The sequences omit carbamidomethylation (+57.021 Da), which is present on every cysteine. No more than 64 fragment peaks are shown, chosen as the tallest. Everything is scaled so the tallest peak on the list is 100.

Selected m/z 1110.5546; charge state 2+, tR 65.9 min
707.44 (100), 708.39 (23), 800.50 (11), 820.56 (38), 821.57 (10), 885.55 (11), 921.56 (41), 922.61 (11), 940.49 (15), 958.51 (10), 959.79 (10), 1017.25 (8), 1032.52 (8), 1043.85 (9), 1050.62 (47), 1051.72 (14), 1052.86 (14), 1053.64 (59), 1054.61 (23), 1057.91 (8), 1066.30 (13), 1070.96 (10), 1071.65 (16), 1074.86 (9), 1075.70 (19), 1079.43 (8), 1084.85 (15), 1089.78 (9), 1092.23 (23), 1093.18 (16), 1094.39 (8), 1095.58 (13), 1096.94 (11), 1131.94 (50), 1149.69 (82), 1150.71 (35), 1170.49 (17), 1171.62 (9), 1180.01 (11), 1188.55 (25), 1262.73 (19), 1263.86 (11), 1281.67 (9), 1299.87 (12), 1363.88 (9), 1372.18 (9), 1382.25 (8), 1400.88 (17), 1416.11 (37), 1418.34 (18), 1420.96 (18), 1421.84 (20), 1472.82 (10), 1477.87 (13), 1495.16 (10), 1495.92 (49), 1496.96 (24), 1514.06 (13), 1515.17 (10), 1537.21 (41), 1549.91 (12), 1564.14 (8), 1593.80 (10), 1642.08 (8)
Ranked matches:
  DDVIEVEGTIVETLPNAMFK: 99%
Mods: none
Formula: C98H158N22O34S
Calculated monoisotopic mass: 2219.1032 Da
Cleavages seen: 9 of 19
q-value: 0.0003
Source protein: Translation initiation factor IF-1 (infA, P20458)
Organism: Bacillus subtilis
Measured neutral mass: 2219.095 Da
Annotated peaks:
707.44 → y6
1149.69 → y10
1495.92 → b14-H2O
1050.62 → y9
921.56 → y8
820.56 → y7
1150.71 → y10 isotope
1496.96 → b14-H2O isotope
708.39 → y6 isotope
1421.84 → y13 isotope
1262.73 → y11
1420.96 → y13
1400.88 → b13
1071.65 → b10
940.49 → b9-H2O
1051.72 → y9 isotope
1549.91 → y14
800.50 → b7
1263.86 → y11 isotope
922.61 → y8 isotope
821.57 → y7 isotope
958.51 → b9
1281.67 → b12-H2O
1363.88 → y12

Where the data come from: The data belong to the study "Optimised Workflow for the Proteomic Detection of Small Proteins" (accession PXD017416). The specimen is from Bacillus subtilis subsp. subtilis str. 168. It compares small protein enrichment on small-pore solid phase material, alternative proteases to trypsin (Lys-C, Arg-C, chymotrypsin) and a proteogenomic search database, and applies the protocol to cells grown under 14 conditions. Sample details: strain: 168 trp+; material: cells (intracellular proteins); extract: Lys-C digest; method: LTQ Orbitrap Elite, CID. Digested with trypsin. Precursors were fragmented using CID. Expect fragment mass errors of up to 0.5 m/z.